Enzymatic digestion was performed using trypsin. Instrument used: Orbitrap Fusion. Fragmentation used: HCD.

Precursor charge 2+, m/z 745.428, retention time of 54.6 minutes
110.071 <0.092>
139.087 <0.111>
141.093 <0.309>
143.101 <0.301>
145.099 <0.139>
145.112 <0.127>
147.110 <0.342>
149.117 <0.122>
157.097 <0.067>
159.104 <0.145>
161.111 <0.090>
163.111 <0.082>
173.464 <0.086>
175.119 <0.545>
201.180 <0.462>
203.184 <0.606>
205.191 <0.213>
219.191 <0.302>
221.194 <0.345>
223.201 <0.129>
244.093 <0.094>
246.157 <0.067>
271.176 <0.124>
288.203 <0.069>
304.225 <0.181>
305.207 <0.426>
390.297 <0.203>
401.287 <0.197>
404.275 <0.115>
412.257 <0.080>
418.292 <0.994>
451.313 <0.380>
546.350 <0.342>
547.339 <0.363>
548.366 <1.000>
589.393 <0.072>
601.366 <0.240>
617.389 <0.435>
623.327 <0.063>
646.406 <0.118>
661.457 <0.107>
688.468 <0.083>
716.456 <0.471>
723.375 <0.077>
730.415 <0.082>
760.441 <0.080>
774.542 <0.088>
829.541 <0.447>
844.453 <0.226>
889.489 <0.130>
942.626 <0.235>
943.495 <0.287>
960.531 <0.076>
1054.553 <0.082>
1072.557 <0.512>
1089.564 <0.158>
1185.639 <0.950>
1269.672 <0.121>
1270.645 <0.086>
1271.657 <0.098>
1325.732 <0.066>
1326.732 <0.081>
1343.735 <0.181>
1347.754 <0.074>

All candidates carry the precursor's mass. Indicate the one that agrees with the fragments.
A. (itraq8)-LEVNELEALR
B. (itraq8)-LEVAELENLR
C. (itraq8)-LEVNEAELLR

Choice C, (itraq8)-LEVNEAELLR.

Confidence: 99%
Fragment assignments:
y1+ 175.12
y2-NH3+ 271.18
y2+ 288.20
a1+ 390.30
y3+ 401.29
b1+ 418.29
b2+ 547.34
y5+ 601.37
b3+ 646.41
y6+ 730.42
b4+ 760.44
y7+ 844.45
b5+ 889.49
b6-NH3+ 943.50
b6+ 960.53
y9-H2O+ 1054.55
y9+ 1072.56
b7+ 1089.56
b8-NH3+ 1185.64